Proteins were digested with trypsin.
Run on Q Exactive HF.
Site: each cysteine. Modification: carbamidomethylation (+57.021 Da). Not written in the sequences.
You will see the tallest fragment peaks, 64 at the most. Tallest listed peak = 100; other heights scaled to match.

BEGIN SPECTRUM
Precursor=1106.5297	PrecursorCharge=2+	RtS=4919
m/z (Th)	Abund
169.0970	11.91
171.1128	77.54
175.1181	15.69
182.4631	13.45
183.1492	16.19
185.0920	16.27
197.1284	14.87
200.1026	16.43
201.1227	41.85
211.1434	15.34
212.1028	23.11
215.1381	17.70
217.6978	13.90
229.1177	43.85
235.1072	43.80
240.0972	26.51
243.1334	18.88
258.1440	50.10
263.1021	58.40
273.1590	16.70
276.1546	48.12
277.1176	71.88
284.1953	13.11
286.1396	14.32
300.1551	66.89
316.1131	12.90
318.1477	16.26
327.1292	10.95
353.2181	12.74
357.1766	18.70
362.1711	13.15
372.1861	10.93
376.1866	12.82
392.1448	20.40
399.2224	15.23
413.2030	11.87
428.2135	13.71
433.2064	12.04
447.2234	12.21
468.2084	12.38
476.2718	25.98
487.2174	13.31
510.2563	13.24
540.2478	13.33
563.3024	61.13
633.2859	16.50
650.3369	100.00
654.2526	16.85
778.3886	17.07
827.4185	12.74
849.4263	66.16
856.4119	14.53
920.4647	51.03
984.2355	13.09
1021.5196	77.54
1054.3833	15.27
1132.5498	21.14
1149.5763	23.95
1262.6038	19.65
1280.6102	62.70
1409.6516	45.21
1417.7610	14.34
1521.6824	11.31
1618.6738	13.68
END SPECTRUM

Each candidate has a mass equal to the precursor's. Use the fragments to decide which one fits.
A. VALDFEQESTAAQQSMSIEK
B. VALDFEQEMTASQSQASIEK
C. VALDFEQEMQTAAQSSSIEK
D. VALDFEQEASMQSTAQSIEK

C, VALDFEQEMQTAAQSSSIEK. Looking at matched b and y ions, we get 8 for A, 8 for B, 14 for C and 7 for D.

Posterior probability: 99%
Ions assigned:
* 276.1546 = y2
* 476.2718 = y4
* 563.3024 = y5
* 650.3369 = y6
* 778.3886 = y7
* 849.4263 = y8
* 920.4647 = y9
* 1021.5196 = y10
* 1149.5763 = y11
* 1280.6102 = y12
* 1409.6516 = y13
* 171.1128 = b2
* 284.1953 = b3
* 399.2224 = b4
* 258.1440 = y2-H2O
* 1132.5498 = y11-NH3
* 1262.6038 = y12-H2O
* 200.1026 = internal AQ
* 201.1227 = internal SI
* 215.1381 = internal IE-CO
* 229.1177 = internal LD
* 235.1072 = internal DF-CO
* 243.1334 = internal IE
* 263.1021 = internal DF
* 277.1176 = internal FE
* 300.1551 = internal ALD
* 372.1861 = internal QTAA
* 376.1866 = internal LDF
* 392.1448 = internal DFE
* 447.2234 = internal ALDF